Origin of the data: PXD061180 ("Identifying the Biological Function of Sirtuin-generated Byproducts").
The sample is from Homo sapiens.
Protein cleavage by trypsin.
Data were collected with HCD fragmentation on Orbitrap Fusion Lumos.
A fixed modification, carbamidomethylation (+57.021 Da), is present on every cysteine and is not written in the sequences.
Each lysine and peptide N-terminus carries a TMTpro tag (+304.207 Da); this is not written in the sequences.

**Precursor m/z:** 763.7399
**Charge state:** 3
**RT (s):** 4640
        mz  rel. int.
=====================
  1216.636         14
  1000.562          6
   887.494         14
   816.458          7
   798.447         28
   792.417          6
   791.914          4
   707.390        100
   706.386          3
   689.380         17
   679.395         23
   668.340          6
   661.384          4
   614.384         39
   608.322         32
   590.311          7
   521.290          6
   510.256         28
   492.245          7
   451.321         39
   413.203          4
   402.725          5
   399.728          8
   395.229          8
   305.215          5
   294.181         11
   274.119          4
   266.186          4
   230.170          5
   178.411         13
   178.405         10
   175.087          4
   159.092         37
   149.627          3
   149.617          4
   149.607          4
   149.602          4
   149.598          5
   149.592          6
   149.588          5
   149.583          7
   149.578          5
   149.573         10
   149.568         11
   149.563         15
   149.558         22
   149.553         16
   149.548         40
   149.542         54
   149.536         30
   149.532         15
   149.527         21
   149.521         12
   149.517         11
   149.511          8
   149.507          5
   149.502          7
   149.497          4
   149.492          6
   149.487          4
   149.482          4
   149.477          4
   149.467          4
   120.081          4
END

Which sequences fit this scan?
{"SESVPPVTDWAW[+15.9949]YK": 0.90}

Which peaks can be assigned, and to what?
159.092: immonium W
294.181: VPP internal
305.215: intact tag
395.229: PPVT internal
413.203: ESVP internal
451.321: y1
510.256: PPVTD internal
521.290: b2
590.311: b3-H2O
608.322: b3
614.384: y2
679.395: a4
689.380: b4-H2O
707.390: b4
791.914: y10^2+
792.417: y10^2+ M+1
798.447: y3-H2O
816.458: y3
887.494: y4
1000.562: b7
1216.636: b9

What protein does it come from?
Basigin (BSG, P35613), residues 244 to 257.

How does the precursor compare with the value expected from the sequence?
Calculated m/z: 763.7398; error: +0.2 ppm.

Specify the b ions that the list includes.
b2, b3, b4, b7 and b9.

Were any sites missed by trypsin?
None present.